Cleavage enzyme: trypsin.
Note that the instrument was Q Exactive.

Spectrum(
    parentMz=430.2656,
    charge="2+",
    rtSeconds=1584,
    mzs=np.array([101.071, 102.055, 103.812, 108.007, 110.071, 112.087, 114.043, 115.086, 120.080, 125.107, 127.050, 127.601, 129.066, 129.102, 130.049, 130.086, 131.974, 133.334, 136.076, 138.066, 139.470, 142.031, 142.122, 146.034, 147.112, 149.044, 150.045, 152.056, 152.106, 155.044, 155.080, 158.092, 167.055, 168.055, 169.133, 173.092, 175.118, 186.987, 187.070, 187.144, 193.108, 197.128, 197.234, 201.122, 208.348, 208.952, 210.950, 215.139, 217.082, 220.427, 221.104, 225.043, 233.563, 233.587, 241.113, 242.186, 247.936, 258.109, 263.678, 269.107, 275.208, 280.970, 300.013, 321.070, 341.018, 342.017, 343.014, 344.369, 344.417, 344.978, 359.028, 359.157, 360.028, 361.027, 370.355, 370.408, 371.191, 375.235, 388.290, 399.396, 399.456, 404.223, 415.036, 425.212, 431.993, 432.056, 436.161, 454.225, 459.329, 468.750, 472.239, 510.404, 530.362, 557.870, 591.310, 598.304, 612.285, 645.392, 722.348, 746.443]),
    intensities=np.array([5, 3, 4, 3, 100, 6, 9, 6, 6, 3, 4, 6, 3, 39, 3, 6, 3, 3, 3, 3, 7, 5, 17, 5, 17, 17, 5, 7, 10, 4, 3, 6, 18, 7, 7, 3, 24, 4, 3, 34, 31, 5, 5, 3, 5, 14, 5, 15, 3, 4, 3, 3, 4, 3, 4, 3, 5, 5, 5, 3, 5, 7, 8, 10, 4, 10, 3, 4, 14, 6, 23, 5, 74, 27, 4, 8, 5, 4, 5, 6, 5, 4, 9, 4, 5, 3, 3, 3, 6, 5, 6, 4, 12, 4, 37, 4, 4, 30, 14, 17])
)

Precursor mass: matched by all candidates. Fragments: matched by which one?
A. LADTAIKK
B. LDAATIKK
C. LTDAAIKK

It's C: LTDAAIKK.

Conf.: almost certain, 99%
Assigned peaks: {"y1-18": 129.102, "y1-17": 130.086, "y1": 147.112, "a2": 187.144, "b2-18": 197.128, "b2": 215.139, "y2": 275.208, "y3": 388.290, "b5-18": 454.225, "y4": 459.329, "b5": 472.239, "y5": 530.362, "y6": 645.392, "y7": 746.443}